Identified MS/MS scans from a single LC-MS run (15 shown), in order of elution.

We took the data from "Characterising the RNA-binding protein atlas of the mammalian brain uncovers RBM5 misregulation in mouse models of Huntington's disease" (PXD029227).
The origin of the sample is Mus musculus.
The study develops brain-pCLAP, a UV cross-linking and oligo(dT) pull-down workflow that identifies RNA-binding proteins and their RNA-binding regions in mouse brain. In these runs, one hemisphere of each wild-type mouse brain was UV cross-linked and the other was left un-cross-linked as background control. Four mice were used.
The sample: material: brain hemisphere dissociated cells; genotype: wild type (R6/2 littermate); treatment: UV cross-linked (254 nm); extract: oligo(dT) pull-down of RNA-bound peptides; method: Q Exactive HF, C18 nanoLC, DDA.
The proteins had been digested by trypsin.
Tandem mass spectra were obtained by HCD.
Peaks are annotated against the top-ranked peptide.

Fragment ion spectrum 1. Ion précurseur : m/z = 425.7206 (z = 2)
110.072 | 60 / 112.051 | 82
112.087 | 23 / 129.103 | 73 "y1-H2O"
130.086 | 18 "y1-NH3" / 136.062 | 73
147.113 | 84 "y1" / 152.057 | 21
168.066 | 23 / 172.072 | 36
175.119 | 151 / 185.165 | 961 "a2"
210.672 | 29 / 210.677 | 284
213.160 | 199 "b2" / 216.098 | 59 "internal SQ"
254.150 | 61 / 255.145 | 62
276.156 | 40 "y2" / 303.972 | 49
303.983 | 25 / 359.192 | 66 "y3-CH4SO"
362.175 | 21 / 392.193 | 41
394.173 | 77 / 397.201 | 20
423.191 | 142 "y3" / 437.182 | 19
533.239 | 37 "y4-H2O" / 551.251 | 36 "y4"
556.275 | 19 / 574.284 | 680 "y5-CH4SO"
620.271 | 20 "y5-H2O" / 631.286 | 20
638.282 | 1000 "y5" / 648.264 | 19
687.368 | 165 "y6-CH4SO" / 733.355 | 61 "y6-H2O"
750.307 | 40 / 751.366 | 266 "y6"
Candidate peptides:
1. VLSQM(+15.99)EK 99%
Error: +0.0 ppm; Intensity explained: 76%; Protein match: Aspartate aminotransferase, cytoplasmic (Got1, P05201)

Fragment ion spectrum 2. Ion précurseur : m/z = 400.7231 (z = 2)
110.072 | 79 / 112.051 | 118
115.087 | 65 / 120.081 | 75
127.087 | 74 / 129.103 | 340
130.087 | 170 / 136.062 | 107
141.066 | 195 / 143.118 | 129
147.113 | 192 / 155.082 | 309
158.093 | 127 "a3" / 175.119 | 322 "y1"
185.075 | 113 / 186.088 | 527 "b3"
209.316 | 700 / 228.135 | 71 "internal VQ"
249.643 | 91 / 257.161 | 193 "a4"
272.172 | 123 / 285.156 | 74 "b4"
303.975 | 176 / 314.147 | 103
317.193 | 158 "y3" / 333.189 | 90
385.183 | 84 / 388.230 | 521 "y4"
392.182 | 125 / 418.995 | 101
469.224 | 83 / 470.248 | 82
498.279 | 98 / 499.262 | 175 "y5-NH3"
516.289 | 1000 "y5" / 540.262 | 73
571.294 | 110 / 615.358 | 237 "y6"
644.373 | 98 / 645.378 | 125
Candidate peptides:
1. GGAVQAAAR 99%
Error: +2.0 ppm; Intensity explained: 45%; Protein match: THO complex subunit 4 (Alyref, O08583)

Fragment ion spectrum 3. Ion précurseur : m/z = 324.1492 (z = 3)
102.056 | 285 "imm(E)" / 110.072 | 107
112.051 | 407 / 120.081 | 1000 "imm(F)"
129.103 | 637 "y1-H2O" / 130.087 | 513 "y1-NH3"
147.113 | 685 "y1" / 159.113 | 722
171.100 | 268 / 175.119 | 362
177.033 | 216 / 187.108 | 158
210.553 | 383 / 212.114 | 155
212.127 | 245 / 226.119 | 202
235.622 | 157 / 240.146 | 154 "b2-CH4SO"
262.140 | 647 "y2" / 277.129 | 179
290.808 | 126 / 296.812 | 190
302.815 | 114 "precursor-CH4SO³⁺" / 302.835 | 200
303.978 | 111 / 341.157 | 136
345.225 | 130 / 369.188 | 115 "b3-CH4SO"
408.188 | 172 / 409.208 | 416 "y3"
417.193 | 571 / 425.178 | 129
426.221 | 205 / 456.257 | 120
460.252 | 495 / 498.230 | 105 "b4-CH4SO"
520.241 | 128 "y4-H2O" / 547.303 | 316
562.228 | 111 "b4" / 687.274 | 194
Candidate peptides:
1. M(+15.99)REEFDK 95%
Error: +3.3 ppm; Intensity explained: 42%; Protein match: Cleavage and polyadenylation specificity factor subunit 5 (Nudt21, Q9CQF3)

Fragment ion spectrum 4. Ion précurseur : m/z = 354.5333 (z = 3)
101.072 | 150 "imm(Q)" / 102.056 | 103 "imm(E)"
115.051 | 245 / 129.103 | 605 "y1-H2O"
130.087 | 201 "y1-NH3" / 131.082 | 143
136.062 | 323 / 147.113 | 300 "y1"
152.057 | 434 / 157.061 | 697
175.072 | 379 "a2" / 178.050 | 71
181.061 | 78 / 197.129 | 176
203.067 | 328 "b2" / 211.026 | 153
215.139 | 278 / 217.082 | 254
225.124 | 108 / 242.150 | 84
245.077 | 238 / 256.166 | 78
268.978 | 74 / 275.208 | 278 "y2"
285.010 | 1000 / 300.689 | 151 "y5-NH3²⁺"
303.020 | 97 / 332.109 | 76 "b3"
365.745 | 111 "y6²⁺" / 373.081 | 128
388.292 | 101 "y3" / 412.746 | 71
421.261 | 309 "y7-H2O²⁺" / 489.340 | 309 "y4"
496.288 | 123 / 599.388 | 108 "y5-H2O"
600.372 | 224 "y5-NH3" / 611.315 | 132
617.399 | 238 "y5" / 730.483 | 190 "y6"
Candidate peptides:
1. SDELQTIKK 99%
Error: +1.5 ppm; Intensity explained: 46%; Protein match: RNA-binding Raly-like protein (Ralyl, Q8BTF8)

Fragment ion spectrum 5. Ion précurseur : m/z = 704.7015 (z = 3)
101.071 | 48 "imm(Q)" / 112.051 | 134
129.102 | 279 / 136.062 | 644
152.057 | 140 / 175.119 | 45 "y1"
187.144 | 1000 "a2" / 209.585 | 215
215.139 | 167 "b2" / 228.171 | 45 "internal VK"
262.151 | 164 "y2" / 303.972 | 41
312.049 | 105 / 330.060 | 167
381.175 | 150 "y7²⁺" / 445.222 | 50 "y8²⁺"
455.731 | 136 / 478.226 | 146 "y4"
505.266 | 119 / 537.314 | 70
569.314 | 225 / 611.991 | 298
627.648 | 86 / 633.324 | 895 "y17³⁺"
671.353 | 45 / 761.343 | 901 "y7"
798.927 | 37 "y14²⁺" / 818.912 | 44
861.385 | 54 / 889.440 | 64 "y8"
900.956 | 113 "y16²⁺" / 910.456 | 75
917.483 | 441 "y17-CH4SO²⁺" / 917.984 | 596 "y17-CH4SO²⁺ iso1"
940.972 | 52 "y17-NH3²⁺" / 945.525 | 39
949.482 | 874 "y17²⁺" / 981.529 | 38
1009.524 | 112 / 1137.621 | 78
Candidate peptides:
1. TLPGM(+15.99)NRPIQVKPADSESR 90%
Error: +1.6 ppm; Intensity explained: 65%

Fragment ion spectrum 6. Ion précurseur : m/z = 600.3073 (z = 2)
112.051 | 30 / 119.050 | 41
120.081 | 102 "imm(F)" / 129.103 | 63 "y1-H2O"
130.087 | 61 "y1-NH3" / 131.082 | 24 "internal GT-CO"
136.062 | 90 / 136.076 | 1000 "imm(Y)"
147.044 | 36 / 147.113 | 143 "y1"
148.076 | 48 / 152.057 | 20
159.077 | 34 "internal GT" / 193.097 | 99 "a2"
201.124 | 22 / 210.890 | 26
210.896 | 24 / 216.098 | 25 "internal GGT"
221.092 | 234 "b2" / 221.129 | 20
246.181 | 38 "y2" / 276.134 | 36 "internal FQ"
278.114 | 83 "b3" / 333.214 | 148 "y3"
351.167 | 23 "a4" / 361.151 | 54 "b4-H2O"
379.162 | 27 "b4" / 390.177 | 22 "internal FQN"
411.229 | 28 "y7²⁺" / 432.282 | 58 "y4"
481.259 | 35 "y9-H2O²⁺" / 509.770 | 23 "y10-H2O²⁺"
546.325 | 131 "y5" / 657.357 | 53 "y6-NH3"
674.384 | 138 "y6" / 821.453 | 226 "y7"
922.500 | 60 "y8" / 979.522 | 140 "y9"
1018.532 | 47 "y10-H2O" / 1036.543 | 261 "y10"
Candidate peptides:
1. YGGTFQNVSVK 99%
Error: +1.5 ppm; Intensity explained: 91%; Protein match: AP-2 complex subunit alpha-2 (Ap2a2, P17427)

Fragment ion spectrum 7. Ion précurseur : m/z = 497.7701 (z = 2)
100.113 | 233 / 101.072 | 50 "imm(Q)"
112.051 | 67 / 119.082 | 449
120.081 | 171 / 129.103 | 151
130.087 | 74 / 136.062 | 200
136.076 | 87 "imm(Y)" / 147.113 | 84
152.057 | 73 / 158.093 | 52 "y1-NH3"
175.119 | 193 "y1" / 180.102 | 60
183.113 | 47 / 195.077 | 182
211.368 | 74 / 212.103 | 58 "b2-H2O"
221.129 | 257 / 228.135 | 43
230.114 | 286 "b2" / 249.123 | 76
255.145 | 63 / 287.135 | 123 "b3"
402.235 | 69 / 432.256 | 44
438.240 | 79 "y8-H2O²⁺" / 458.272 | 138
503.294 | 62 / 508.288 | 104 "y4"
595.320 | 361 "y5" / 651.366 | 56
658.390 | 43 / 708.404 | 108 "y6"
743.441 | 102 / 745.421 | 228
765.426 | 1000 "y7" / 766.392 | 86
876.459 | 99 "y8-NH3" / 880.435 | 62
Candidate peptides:
1. TQGLSGLYR 99%
Error: +1.3 ppm; Intensity explained: 45%; Protein match: Mitochondrial glutamate carrier 2 (Slc25a18, Q9DB41)

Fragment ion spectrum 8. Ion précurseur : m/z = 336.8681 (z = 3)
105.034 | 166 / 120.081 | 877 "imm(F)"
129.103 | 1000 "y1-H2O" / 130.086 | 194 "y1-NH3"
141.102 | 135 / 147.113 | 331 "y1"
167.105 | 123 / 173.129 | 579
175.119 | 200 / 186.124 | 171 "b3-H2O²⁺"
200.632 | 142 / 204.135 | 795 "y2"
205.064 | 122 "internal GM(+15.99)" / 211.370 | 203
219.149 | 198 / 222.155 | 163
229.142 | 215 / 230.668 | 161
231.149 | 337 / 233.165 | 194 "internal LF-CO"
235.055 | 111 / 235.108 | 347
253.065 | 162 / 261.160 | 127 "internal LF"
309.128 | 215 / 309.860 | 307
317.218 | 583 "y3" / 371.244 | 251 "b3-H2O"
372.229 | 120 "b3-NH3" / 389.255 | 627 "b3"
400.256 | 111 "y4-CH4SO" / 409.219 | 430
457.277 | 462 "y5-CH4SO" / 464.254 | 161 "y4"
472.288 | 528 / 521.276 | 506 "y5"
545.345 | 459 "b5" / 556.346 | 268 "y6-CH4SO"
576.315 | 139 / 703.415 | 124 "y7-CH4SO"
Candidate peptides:
1. KLFVGM(+15.99)LGK 99%
Error: -1.3 ppm; Intensity explained: 61%

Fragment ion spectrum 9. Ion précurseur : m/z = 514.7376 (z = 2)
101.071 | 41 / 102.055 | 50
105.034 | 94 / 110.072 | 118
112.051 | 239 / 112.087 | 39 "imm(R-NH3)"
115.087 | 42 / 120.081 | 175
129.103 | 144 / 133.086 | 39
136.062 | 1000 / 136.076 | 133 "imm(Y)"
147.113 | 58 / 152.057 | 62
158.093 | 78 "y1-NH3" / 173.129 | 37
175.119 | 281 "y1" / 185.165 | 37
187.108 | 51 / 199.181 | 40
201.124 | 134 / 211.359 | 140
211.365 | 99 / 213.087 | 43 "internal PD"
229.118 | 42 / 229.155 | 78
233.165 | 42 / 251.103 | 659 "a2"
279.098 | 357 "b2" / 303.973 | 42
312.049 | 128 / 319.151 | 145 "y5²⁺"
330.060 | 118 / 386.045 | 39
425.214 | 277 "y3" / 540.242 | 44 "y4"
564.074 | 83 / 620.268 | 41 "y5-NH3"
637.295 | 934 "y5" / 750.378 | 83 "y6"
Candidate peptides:
1. DYIPDSYR 99%
Error: -0.4 ppm; Intensity explained: 50%; Protein match: Proline-rich coiled-coil 2B (Prrc2b, F8WHT3)

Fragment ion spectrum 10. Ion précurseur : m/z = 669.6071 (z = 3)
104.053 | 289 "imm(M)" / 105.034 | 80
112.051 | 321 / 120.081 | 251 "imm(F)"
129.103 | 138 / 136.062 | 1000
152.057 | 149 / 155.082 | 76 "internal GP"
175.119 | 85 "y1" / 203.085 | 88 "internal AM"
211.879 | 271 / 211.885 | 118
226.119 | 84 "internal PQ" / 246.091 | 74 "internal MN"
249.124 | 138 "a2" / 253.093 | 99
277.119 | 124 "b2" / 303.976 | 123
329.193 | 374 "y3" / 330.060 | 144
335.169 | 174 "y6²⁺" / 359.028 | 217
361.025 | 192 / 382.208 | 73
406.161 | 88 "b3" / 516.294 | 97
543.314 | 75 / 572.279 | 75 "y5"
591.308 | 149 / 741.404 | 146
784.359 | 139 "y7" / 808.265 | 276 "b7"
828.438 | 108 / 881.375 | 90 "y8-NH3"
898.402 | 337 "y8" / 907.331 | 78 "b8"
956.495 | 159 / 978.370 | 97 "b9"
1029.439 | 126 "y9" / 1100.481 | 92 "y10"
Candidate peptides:
1. FEEDDGDVAMNDPQDGPR 99%
Error: +1.7 ppm; Intensity explained: 46%; Protein match: Nuclear RNA export factor 1 (Nxf1, Q99JX7)

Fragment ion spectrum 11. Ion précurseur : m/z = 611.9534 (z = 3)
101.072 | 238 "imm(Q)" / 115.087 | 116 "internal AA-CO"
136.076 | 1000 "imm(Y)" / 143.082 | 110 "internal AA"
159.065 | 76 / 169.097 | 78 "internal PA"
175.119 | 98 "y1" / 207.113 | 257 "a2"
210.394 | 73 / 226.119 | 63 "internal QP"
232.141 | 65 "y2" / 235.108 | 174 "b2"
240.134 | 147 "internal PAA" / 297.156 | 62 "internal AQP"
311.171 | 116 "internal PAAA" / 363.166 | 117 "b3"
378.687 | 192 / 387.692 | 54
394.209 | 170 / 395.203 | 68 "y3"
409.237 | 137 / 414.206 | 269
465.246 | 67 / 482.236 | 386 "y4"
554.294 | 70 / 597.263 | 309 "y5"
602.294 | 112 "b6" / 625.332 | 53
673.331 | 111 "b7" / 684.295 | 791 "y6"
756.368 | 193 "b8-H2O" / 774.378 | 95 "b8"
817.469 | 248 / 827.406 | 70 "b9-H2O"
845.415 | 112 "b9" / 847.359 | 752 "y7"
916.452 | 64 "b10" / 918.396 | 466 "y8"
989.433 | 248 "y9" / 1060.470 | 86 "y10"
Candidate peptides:
1. YAQPAAATAAAYSDSYGR 99%
Error: +3.0 ppm; Intensity explained: 82%; Protein match: RNA binding protein fox-1 homolog 3 (Rbfox3, Q8BIF2)

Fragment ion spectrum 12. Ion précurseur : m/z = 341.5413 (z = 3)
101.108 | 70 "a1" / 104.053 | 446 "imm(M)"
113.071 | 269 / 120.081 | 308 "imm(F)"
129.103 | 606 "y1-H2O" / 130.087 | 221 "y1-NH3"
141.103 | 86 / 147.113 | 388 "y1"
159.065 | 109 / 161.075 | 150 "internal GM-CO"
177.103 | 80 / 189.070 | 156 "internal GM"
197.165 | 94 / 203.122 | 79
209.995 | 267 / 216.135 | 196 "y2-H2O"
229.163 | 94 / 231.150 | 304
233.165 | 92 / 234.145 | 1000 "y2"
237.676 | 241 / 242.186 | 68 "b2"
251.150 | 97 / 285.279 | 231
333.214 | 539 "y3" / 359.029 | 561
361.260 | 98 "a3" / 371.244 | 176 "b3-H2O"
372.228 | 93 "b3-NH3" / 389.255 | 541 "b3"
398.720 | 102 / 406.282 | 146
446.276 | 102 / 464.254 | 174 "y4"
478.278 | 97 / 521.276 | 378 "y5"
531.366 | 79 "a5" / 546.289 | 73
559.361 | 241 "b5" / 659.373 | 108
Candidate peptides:
1. KLFIGMVSK 99%
Error: +2.6 ppm; Intensity explained: 65%; Protein match: CUGBP Elav-like family member 2 (Celf2, Q9Z0H4)

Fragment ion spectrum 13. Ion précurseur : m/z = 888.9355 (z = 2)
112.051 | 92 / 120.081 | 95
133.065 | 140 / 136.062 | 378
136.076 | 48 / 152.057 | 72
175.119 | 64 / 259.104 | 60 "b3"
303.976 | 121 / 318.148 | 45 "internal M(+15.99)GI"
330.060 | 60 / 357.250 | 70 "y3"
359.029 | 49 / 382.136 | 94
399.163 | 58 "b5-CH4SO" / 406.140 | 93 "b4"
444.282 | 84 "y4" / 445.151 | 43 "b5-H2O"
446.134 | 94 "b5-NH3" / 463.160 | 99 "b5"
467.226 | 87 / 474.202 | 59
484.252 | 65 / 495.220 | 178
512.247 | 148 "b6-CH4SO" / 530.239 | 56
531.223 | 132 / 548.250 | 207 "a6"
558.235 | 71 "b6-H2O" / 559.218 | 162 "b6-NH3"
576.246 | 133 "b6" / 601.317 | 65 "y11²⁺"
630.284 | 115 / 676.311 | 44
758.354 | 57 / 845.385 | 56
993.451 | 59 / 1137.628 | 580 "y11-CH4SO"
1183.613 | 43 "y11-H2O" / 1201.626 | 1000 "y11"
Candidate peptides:
1. SGNM(+15.99)GIPGTM(+15.99)NQISPLK 90%
Error: +1.0 ppm; Intensity explained: 59%; Protein match: Cytoplasmic polyadenylation element-binding protein 2 (Cpeb2, Q812E0)

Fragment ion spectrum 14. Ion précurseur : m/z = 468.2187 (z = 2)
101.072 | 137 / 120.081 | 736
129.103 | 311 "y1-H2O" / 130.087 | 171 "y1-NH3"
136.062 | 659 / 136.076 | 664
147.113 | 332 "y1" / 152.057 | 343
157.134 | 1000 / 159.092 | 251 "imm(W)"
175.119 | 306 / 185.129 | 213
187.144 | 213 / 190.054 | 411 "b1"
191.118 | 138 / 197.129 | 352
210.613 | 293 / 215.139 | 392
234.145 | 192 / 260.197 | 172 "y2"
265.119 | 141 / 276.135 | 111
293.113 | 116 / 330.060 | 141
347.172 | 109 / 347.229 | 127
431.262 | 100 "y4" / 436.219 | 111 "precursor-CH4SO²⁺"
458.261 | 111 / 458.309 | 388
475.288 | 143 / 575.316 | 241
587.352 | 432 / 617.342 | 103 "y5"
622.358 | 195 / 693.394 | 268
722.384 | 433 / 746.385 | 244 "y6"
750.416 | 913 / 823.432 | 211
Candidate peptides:
1. (+42.01)-M(+15.99)EWNGLK 90%
Error: +1.1 ppm; Intensity explained: 18%; Protein match: ELAV-like protein 4 (Elavl4, Q61701)

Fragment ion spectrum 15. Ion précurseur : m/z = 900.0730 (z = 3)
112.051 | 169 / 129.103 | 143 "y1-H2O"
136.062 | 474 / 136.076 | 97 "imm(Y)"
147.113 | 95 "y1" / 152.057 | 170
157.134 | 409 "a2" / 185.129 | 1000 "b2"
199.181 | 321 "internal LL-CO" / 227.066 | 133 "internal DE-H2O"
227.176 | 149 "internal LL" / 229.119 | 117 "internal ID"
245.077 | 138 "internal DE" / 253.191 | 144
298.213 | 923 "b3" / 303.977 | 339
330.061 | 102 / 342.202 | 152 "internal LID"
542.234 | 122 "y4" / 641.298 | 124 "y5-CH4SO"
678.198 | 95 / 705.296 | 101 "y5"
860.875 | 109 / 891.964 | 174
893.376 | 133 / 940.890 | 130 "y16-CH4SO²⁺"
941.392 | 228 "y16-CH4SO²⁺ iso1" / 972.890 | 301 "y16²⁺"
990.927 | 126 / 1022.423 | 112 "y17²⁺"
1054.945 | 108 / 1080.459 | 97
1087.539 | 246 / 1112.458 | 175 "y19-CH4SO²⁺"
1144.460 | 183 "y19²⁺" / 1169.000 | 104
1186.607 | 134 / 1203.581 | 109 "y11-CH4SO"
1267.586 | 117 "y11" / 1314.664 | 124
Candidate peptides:
1. ALLIDEVC(+57.02)C(+57.02)QNDGPHSALYTM(+15.99)M(+15.99)K 90%
Error: +2.4 ppm; Intensity explained: 65%; Protein match: Pumilio homolog 2 (Pum2, Q80U58)